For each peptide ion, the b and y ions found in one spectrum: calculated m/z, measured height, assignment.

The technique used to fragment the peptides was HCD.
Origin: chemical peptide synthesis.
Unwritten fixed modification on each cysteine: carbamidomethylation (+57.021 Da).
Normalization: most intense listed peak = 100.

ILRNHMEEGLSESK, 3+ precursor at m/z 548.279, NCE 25
147.113  45 y_1
234.145  86 y_2
317.693  46 b_5++
383.213  52 b_6++
447.734  90 b_7++
505.229  40 y_9++
512.256  65 b_8++
540.766  70 b_9++
597.308  39 b_10++
620.325  44 y_6
634.378  81 b_5
705.346  100 b_12++
748.862  52 b_13++
749.368  81 y_7
765.372  39 y_13++
878.410  90 y_8
1009.451  16 y_9

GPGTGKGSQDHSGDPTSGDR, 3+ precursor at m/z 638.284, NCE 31
155.081  9 b_2
175.119  15 y_1
212.103  6 b_3
313.151  10 b_4
316.654  5 y_6++
370.172  3 b_5
434.199  3 y_4
511.736  26 b_11++
514.723  24 y_10++
555.252  30 b_12++
572.237  5 y_11++
583.763  6 b_13++
641.276  100 b_14++
679.782  5 y_13++
708.293  27 y_14++
747.327  4 y_7
770.379  3 b_9
772.340  8 y_15++
800.851  34 y_16++
804.348  28 y_8
851.375  10 y_17++
869.867  12 b_19++
879.885  37 y_18++
885.406  18 b_10
891.380  41 y_9

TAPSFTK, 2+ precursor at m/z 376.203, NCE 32
147.113  24 y_1
173.092  47 b_2
248.160  39 y_2
290.160  67 y_5++
325.679  1 y_6++
395.229  31 y_3
482.261  59 y_4
579.314  100 y_5
650.351  5 y_6

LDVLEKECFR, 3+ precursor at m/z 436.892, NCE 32
175.119  17 y_1
229.118  47 b_2
322.187  13 y_2
328.187  19 b_3
370.181  51 y_5++
434.703  29 y_6++
482.218  43 y_3
491.245  83 y_7++
540.779  40 y_8++
598.292  48 y_9++
611.261  100 y_4
739.356  99 y_5
868.398  99 y_6
981.482  41 y_7

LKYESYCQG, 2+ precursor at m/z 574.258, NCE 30
204.098  100 y_2
242.186  82 b_2
364.129  89 y_3
392.697  10 b_6++
405.250  37 b_3
472.713  11 b_7++
527.192  9 y_4
534.292  45 b_4
614.224  8 y_5
621.324  42 b_5
784.388  86 b_6
906.330  9 y_7
944.418  45 b_7
1034.425  17 y_8

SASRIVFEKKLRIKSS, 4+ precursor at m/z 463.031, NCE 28
106.050  8 y_1
159.076  10 b_2
193.082  3 y_2
201.608  1 b_4++
258.150  3 b_5++
307.685  3 b_6++
320.550  2 y_8+++
381.219  2 b_7++
402.210  5 b_4
412.587  11 y_10+++
416.274  6 y_7++
445.740  1 b_8++
480.322  12 y_8++
515.294  13 b_5
535.338  4 y_13+++
544.843  12 y_9++
553.014  8 b_14+++
564.349  100 y_14+++
582.025  8 b_15+++
588.028  56 y_15+++
614.362  9 b_6
618.377  34 y_10++
667.911  3 y_11++
703.446  3 y_6
724.453  1 y_12++
761.430  2 b_7
831.541  4 y_7
890.473  2 b_8

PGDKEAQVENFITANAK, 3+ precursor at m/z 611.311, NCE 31
147.113  13 y_1
155.081  9 b_2
218.150  10 y_2
270.108  8 b_3
299.645  2 b_6++
309.184  2 y_6++
332.193  16 y_3
363.674  16 b_7++
382.719  2 y_7++
398.203  10 b_4
403.230  24 y_4
413.209  19 b_8++
477.730  20 b_9++
504.278  100 y_5
527.246  10 b_5
534.751  25 b_10++
598.283  10 b_6
608.286  18 b_11++
617.362  84 y_6
664.828  2 b_12++
715.352  4 b_13++
726.342  37 b_7
764.430  35 y_7
825.410  22 b_8
867.936  8 y_16++
878.473  46 y_8
954.453  12 b_9
1007.516  20 y_9
1068.496  10 b_10
1106.584  5 y_10
1215.564  4 b_11

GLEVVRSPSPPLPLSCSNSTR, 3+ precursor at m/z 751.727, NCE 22
171.113  10 b_2
175.119  2 y_1
300.155  11 b_3
399.224  9 b_4
463.259  2 b_9++
477.242  3 y_4
498.292  4 b_5
511.240  100 y_9++
560.311  23 b_11++
564.274  4 y_5
616.854  32 b_12++
654.393  3 b_6
664.835  60 y_12++
721.922  5 b_14++
724.304  7 y_6
811.336  15 y_7
878.444  8 y_16++
924.420  5 y_8
925.510  25 b_9
977.512  7 y_18++
1021.473  44 y_9
1042.034  6 y_19++
1134.557  3 y_10
1231.610  6 y_11
1232.700  28 b_12

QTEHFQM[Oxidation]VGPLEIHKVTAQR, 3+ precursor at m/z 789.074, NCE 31
175.119  23 y_1
351.716  7 y_6++
374.215  8 y_3
420.246  72 y_7++
475.262  34 y_4
476.788  32 y_8++
537.737  7 b_9++
541.309  11 y_9++
574.331  81 y_5
586.264  6 b_10++
643.283  21 b_5
646.378  22 y_11++
674.888  51 y_12++
702.426  100 y_6
724.423  21 y_13++
797.940  10 y_14++
839.485  83 y_7
861.970  14 y_15++
896.446  8 b_15++
935.504  30 y_16++
952.569  31 y_8
1004.033  13 y_17++
1017.446  9 b_8
1068.555  10 y_18++
1074.467  13 b_9
1081.611  26 y_9
1194.695  9 y_10
1291.748  15 y_11
1348.770  22 y_12
1526.731  5 b_13
1722.932  6 y_15